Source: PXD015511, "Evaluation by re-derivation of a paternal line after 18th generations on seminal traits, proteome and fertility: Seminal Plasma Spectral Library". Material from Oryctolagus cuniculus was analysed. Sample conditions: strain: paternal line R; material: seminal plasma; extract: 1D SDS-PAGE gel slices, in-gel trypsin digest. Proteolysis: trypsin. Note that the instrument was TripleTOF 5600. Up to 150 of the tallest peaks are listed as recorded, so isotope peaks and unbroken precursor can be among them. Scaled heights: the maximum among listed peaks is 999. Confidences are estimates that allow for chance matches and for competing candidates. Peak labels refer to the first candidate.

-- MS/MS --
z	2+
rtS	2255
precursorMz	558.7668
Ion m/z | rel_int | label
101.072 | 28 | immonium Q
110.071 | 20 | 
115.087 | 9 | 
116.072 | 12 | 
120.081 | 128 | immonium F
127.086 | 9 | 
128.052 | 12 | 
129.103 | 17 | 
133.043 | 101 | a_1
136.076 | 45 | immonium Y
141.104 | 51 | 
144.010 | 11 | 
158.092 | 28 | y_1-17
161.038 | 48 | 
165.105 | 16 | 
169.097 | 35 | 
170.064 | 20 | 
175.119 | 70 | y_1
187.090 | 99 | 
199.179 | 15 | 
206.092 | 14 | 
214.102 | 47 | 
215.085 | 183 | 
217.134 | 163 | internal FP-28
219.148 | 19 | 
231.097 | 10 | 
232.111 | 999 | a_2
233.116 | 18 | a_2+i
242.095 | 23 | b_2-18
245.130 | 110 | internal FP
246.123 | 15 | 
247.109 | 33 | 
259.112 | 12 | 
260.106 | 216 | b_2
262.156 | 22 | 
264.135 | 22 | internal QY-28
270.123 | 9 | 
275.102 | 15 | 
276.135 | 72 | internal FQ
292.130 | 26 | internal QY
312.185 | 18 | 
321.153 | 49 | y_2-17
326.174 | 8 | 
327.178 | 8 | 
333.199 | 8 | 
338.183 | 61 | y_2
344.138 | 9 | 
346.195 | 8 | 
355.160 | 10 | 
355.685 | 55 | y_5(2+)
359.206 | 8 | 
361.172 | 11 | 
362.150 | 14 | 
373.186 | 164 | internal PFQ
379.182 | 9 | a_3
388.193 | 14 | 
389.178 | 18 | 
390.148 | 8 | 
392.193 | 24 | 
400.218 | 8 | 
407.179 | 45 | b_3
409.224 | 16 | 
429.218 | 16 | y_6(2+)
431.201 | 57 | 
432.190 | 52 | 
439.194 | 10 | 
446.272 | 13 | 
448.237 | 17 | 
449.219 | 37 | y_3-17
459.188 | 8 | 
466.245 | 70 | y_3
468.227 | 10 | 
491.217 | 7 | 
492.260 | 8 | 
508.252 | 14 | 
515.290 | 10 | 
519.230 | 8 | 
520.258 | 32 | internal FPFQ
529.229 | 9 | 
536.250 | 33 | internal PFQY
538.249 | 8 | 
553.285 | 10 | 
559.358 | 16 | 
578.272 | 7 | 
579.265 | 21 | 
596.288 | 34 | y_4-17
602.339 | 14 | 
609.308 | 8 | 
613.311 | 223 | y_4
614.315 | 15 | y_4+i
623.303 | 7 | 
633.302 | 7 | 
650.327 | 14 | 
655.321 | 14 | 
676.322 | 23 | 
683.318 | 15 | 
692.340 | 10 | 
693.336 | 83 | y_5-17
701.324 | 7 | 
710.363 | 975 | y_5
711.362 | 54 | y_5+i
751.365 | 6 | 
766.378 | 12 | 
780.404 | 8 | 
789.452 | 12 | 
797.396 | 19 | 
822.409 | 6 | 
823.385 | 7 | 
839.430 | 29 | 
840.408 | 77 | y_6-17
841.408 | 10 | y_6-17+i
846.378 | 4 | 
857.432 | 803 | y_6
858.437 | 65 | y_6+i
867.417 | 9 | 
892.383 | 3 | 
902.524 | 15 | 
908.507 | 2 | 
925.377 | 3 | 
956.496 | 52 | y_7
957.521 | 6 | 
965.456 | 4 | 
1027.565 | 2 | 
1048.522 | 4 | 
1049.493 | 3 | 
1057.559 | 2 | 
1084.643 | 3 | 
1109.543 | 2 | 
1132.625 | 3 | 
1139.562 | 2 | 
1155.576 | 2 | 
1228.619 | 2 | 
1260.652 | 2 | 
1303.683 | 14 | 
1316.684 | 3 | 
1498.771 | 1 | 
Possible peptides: {"C(cam)VFPFQYR": "99%"}
Mods: carbamidomethylation on C1
Elemental formula: C53H73N13O12S
Calculated mass: 1115.5222 Da
Precursor error: -2.9 ppm
Protein's organism: Oryctolagus cuniculus
Precursor neutral mass: 1115.519 Da
Residues the ladder does not order: none